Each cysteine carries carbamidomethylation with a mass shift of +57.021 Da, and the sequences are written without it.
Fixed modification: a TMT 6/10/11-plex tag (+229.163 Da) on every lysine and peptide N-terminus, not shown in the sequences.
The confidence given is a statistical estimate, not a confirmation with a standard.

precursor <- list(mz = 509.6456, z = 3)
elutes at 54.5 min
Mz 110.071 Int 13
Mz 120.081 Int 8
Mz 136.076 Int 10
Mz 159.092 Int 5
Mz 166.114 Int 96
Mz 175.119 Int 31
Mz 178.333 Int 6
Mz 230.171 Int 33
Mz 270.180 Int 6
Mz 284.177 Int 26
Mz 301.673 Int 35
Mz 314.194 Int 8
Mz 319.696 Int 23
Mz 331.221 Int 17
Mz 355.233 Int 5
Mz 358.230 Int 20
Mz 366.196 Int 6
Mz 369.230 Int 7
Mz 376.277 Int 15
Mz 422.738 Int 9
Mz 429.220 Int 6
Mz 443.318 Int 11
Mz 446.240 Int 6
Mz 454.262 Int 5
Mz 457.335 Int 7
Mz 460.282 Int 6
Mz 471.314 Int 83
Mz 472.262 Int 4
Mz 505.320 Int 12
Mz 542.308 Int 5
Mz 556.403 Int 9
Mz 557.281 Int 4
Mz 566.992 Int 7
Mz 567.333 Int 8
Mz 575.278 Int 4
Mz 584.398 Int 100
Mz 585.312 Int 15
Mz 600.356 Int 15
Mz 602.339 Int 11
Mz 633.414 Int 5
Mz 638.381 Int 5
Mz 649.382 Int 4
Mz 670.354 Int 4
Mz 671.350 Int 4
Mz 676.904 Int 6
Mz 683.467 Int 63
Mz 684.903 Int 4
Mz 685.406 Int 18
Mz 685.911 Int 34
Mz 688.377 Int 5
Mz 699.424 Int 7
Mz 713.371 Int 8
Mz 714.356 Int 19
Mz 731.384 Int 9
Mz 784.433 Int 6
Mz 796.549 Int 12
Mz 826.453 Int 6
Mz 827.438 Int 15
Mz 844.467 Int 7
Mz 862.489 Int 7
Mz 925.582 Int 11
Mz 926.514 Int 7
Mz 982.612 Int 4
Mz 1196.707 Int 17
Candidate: LLQVAVEDRVR
Reliability: 0.85
Next best: something else (0.15)
Modified residues: only the fixed ones
Molecular formula: C64[13C]4H120N19[15N]O19
Precursor error: +0.4 ppm
Source protein: Dystrophin (DMD, P11532)
Position in protein: 3026-3036
Observed mass: 1525.915 Da
Order taken from the database: L1-Q3, A5-E7, D8-V10
Peak labels: 175.119 y1; 230.171 whole tag; 270.180 int. VAV; 422.738 y7^2+; 472.262 y8^2+; 556.403 a3; 584.398 b3; 676.904 b10^2+; 683.467 b4; 826.453 y7-H2O; 827.438 y7-NH3; 844.467 y7; 926.514 y8-NH3; 982.612 b7

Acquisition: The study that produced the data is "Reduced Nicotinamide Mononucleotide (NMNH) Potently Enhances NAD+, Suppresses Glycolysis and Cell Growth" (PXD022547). The origin of the sample is Homo sapiens. Recorded for this sample: material: cultured cells. The digest was prepared with trypsin. MS/MS on Orbitrap Fusion Lumos, fragmentation by HCD.